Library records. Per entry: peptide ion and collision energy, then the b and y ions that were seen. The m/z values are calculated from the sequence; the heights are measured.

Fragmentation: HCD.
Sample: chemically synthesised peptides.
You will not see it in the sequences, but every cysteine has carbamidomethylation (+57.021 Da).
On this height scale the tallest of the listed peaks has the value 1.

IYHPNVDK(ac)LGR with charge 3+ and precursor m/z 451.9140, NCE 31
173.12 0.02 "y3^2"
175.12 0.18 "y1"
232.14 0.75 "y2"
258.17 0.07 "y4^2"
313.16 0.08 "b5^2"
315.68 0.03 "y5^2"
345.22 0.85 "y3"
414.21 0.71 "b3"
470.76 0.15 "y8^2"
515.33 0.76 "y4"
539.29 0.08 "y9^2"
620.83 0.05 "y10^2"
625.31 0.38 "b5"
630.36 0.69 "y5"
724.38 0.10 "b6"
729.43 0.13 "y6"
839.40 0.14 "b7"
843.47 0.13 "y7"
940.52 1.00 "y8"
1009.51 0.08 "b8"

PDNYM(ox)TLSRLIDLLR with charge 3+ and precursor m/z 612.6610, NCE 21
175.12 0.07 "y1"
213.09 0.27 "b2"
327.13 0.06 "b3"
401.29 0.34 "y3"
493.31 0.05 "y8^2"
516.31 0.19 "y4"
547.75 0.14 "b9^2"
600.38 0.07 "y10^2"
604.29 0.20 "b10^2"
629.40 0.08 "y5"
660.83 0.27 "b11^2"
673.89 0.30 "y11^2"
718.35 0.66 "b12^2"
755.43 0.24 "y12^2"
812.45 1.00 "y13^2"
869.96 0.67 "y14^2"

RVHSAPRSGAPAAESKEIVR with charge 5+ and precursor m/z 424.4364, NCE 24
175.12 0.19 "y1"
197.12 0.33 "b3^2"
240.64 0.14 "b4^2"
256.18 0.11 "b2"
268.82 0.02 "b7^3"
274.19 0.09 "y2"
276.16 0.12 "b5^2"
322.71 0.11 "y5^2"
340.52 0.16 "b10^3"
366.22 0.81 "y6^2"
367.21 0.32 "y10^3"
372.87 0.07 "b11^3"
387.27 0.26 "y3"
390.89 0.02 "y11^3"
393.24 0.12 "b3"
396.55 0.19 "b12^3"
420.23 0.28 "b13^3"
430.75 0.05 "y7^2"
463.24 0.11 "b14^3"
466.26 0.25 "y8^2"
474.76 0.05 "b9^2"
480.27 0.05 "b4"
492.26 0.04 "b15^3"
501.78 0.21 "y9^2"
510.28 1.00 "b10^2"
516.31 0.67 "y4"
523.29 0.67 "y15^3"
546.97 0.18 "y16^3"
550.31 0.23 "y10^2"
551.30 0.04 "b5"
575.98 0.67 "y17^3"
577.97 0.04 "b17^3"
585.83 0.05 "y11^2"
594.32 0.65 "b12^2"
629.84 0.49 "b13^2"
644.41 0.07 "y5"
694.36 0.16 "b14^2"
731.44 0.07 "y6"
737.88 0.04 "b15^2"
860.48 0.02 "y7"

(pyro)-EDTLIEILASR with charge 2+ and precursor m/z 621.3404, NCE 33
175.12 0.06 "y1"
262.15 0.10 "y2"
328.11 0.13 "b3"
333.19 0.23 "y3"
441.20 0.43 "b4"
446.27 0.37 "y4"
554.28 0.15 "b5"
559.36 0.35 "y5"
683.32 0.08 "b6"
688.40 1.00 "y6"
801.48 0.43 "y7"
914.57 0.02 "y8"

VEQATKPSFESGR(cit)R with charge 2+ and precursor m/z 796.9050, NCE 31
175.12 0.10 "y1"
229.12 0.07 "b2"
357.18 0.22 "b3"
428.21 0.14 "b4"
468.73 0.02 "y8^2"
476.26 0.06 "y4"
529.26 0.11 "b5"
532.78 0.05 "y9^2"
583.30 0.03 "y10^2"
605.30 0.02 "y5"
618.82 0.04 "y11^2"
657.36 0.04 "b6"
682.85 0.17 "y12^2"
747.37 0.07 "y13^2"
752.37 0.04 "y6"
754.41 0.02 "b7"
839.40 0.03 "y7"
936.45 1.00 "y8"
1064.55 0.14 "y9"
1117.55 0.02 "b10"
1165.60 0.14 "y10"
1236.63 0.07 "y11"
1364.69 0.02 "y12"

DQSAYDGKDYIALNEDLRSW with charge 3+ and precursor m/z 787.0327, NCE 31
205.10 0.08 "y1"
244.09 0.64 "b2"
292.13 0.12 "y2"
331.12 0.19 "b3"
448.23 0.17 "y3"
460.22 0.05 "y7^2"
561.31 0.58 "y4"
676.34 0.37 "y5"
680.25 0.05 "b6"
805.38 0.38 "y6"
840.42 0.08 "y14^2"
897.94 0.08 "y15^2"
919.43 1.00 "y7"
979.47 0.07 "y16^2"
1032.51 0.33 "y8"
1058.50 0.18 "y18^2"
1103.55 0.50 "y9"
1143.46 0.36 "b10"
1216.63 0.07 "y10"
1327.58 0.14 "b12"
1440.66 0.06 "b13"

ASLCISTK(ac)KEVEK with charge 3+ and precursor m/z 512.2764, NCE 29
147.11 0.06 "y1"
159.08 0.13 "b2"
276.16 0.04 "y2"
375.22 0.02 "y3"
432.19 0.01 "b4"
452.26 0.03 "y7^2"
495.78 0.17 "y8^2"
504.27 0.02 "y4"
552.32 0.29 "y9^2"
632.33 1.00 "y10^2"
688.88 0.68 "y11^2"
732.39 0.42 "y12^2"
802.47 0.03 "y6"
903.51 0.05 "y7"
990.55 0.17 "y8"
1103.63 0.06 "y9"

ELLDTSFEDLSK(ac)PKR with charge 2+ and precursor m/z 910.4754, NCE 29
175.12 0.31 "y1"
243.13 0.78 "b2"
356.22 0.11 "b3"
400.27 1.00 "y3"
471.24 0.21 "b4"
570.37 0.26 "y4"
572.29 0.12 "b5"
581.32 0.06 "y9^2"
624.83 0.16 "y10^2"
657.40 0.50 "y5"
659.32 0.10 "b6"
675.36 0.60 "y11^2"
732.87 0.43 "y12^2"
770.49 0.48 "y6"
789.41 0.75 "y13^2"
806.39 0.03 "b7"
845.95 0.11 "y14^2"
885.52 0.61 "y7"
1014.56 0.69 "y8"
1050.46 0.09 "b9"
1161.63 0.75 "y9"
1248.66 1.00 "y10"
1349.71 0.58 "y11"
1464.73 0.72 "y12"
1577.82 0.15 "y13"

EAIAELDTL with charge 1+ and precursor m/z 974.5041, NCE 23
201.09 0.18 "b2"
233.15 0.05 "y2"
314.17 0.30 "b3"
348.18 0.03 "y3"
385.21 0.23 "b4"
461.26 0.07 "y4"
514.25 1.00 "b5"
590.30 0.23 "y5"
627.33 0.79 "b6"
661.34 0.32 "y6"
742.36 0.74 "b7"
774.42 0.15 "y7"
843.41 0.98 "b8"

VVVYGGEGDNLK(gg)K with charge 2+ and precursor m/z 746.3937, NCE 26
147.11 0.08 "y1"
199.14 0.73 "b2"
298.21 0.54 "b3"
389.25 0.09 "y2"
461.28 0.08 "b4"
487.75 0.02 "y8^2"
502.33 0.03 "y3"
516.26 0.08 "y9^2"
518.30 0.05 "b5"
575.32 0.02 "b6"
597.79 0.56 "y10^2"
616.38 0.08 "y4"
647.33 0.88 "y11^2"
696.86 0.10 "y12^2"
704.36 0.04 "b7"
731.40 0.04 "y5"
761.38 0.01 "b8"
788.43 0.25 "y6"
876.41 0.02 "b9"
917.47 0.10 "y7"
974.49 0.31 "y8"
990.45 0.01 "b10"
1031.51 1.00 "y9"
1103.54 0.03 "b11"
1194.57 0.90 "y10"
1293.64 0.36 "y11"
1345.67 0.05 "b12"
1392.71 0.01 "y12"

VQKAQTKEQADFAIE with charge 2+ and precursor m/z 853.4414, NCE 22
228.13 0.16 "b2"
261.14 0.11 "y2"
555.32 0.05 "b5"
687.85 0.16 "b12^2"
723.37 0.79 "b13^2"
739.88 0.11 "y13^2"
779.91 1.00 "b14^2"